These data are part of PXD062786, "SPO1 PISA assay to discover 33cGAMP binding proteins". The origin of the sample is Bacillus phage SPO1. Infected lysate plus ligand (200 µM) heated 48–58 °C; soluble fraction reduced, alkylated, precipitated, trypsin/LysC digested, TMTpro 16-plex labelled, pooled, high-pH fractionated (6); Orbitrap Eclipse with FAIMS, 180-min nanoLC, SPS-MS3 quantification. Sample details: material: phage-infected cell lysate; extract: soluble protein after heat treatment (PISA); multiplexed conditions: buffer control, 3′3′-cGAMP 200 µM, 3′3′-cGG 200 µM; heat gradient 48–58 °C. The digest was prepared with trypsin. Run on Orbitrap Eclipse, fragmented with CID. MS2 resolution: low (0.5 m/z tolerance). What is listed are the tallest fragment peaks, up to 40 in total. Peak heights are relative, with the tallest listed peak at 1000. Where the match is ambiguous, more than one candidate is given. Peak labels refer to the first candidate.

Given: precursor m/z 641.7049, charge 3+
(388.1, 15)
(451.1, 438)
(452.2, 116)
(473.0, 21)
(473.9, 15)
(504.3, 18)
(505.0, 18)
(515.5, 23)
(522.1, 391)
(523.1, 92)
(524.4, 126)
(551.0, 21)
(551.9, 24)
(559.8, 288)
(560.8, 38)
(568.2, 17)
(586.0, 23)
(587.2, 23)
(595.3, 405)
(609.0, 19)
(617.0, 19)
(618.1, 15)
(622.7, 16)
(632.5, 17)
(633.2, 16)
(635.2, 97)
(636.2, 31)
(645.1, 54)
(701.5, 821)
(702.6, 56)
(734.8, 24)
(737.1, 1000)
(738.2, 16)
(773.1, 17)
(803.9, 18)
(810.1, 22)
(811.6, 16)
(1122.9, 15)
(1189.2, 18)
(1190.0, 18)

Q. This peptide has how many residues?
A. Length: 13 residues.

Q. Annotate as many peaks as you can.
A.
y1 451.1
y1 isotope 452.2
y2 522.1
y2 isotope 523.1
b7^2 524.4
b8^2 559.8
b9-18^2 586.0
b9^2 595.3
y3 635.2
y3 isotope 636.2
b10^2 645.1
b11^2 701.5
b12^2 737.1

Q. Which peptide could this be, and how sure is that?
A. [+304.2071]-GLVDDNEAAVIAK[+304.2071]
Confidence: 99%
Also possible: none in contention